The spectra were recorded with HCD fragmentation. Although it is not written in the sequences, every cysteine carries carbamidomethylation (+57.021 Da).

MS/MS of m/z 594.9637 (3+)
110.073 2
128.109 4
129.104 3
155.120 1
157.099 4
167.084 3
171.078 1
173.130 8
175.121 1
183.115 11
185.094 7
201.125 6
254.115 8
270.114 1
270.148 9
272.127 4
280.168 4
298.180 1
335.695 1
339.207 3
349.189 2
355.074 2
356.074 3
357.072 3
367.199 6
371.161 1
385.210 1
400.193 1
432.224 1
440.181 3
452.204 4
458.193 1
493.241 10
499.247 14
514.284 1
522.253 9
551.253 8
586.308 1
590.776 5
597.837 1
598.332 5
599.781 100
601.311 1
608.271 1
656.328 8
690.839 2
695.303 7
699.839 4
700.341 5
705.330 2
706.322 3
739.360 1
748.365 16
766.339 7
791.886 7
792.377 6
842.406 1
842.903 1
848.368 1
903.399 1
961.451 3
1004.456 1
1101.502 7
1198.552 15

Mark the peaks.
y1 +R at 175.121, y3 +SS at 349.189, y5 +SG at 493.241, y6 +D at 608.271, y7 +S at 695.303, y8 +A at 766.339, y9 +H at 903.399, y9 2+ at 452.204, y10 +T at 1004.456, y11 +P at 1101.502, y11 2+ at 551.253, y12 +P at 1198.552, y12 2+ at 599.781, y13 2+ +L at 656.328, y14 2+ +S at 699.839, y15 2+ +P at 748.365, y15 3+ at 499.247, y16 2+ +S at 791.886, y17 2+ +T at 842.406, b2 +VT at 201.125, b4 +SP at 385.210, y12-H2O 2+ at 590.776, y14-H2O 2+ at 690.839, y15-H2O 2+ at 739.360, b2-H2O at 183.115, b3-H2O at 270.148, b4-H2O at 367.199, a2 at 173.130, int SP-CO at 157.099, int SP-H2O at 167.084, int SP at 185.094, int SPS-H2O at 254.115, int SPS at 272.127, int PSL-H2O at 280.168, int PSL at 298.180, imm(H) at 110.073, y14 2+ isotope at 700.341, y17 2+ isotope at 842.903

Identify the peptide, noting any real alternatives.
* VTSPSLPPTHASDSGSSR	0.99